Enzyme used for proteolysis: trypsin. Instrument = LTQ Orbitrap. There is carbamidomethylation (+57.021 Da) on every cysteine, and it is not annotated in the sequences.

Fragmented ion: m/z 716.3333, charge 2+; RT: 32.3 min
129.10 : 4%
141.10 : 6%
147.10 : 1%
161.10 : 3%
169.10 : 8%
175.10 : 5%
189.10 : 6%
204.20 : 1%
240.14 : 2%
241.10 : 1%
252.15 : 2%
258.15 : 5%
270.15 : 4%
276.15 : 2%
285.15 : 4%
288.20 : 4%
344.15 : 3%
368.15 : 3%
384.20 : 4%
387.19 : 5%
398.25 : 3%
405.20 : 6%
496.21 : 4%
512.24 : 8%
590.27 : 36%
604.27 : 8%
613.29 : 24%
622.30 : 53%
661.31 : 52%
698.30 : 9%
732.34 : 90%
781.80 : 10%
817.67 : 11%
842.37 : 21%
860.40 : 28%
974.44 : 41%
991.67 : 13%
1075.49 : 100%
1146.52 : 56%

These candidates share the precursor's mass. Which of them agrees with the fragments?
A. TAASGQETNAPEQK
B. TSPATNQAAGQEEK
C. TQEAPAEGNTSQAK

It's B: TSPATNQAAGQEEK. Series b and y, matched ions: 0 for A, 10 for B and 0 for C.

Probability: 0.99
Labelled peaks: 276.15 y(2); 405.20 y(3); 590.27 y(5); 661.31 y(6); 732.34 y(7); 860.40 y(8); 974.44 y(9); 1075.49 y(10); 1146.52 y(11); 622.30 y(12)++; 344.15 int(TNQ)